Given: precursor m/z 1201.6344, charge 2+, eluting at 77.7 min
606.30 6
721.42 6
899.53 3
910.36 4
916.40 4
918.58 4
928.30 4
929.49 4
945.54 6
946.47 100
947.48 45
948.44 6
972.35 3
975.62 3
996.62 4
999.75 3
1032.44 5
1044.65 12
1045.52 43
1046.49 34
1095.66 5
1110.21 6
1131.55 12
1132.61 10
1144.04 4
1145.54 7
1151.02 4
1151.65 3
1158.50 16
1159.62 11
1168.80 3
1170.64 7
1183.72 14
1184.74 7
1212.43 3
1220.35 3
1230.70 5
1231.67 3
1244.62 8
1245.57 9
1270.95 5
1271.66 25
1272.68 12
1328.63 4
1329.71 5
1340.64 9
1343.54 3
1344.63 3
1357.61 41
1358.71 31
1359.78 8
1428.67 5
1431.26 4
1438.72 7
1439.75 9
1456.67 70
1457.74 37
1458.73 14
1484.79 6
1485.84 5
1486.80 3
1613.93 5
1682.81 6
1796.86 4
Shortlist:
* VFDGELQEGGVLIVPQN[Deamidated]FAVAAK [75%]
* VFDGELQEGGVLIVPQ[Deamidated]NFAVAAK [20%]
These differ only in where the modification sits.
Observed mass: 2401.254 Da
Peak identities (first sequence):
606.30 6 y6
721.42 6 y7
899.53 3 unassigned
910.36 4 unassigned
916.40 4 unassigned
918.58 4 unassigned
928.30 4 unassigned
929.49 4 unassigned
945.54 6 unassigned
946.47 100 y9
947.48 45 y9 13C
948.44 6 unassigned
972.35 3 unassigned
975.62 3 unassigned
996.62 4 unassigned
999.75 3 unassigned
1032.44 5 b10
1044.65 12 unassigned
1045.52 43 y10
1046.49 34 y10 13C
1095.66 5 unassigned
1110.21 6 unassigned
1131.55 12 b11
1132.61 10 b11 13C
1144.04 4 unassigned
1145.54 7 unassigned
1151.02 4 unassigned
1151.65 3 unassigned
1158.50 16 y11
1159.62 11 y11 13C
1168.80 3 unassigned
1170.64 7 unassigned
1183.72 14 unassigned
1184.74 7 unassigned
1212.43 3 unassigned
1220.35 3 unassigned
1230.70 5 unassigned
1231.67 3 unassigned
1244.62 8 b12
1245.57 9 unassigned
1270.95 5 unassigned
1271.66 25 y12
1272.68 12 y12 13C
1328.63 4 unassigned
1329.71 5 a13
1340.64 9 b13-NH3
1343.54 3 unassigned
1344.63 3 unassigned
1357.61 41 b13
1358.71 31 b13 13C
1359.78 8 unassigned
1428.67 5 a14
1431.26 4 unassigned
1438.72 7 b14-H2O
1439.75 9 b14-NH3
1456.67 70 b14
1457.74 37 b14 13C
1458.73 14 unassigned
1484.79 6 y15
1485.84 5 y15 13C
1486.80 3 unassigned
1613.93 5 y16
1682.81 6 unassigned
1796.86 4 b17

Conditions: Protease for the digest: trypsin. Spectra from LTQ Orbitrap Velos, fragmentation method CID. Expect fragment mass errors of up to 0.5 m/z.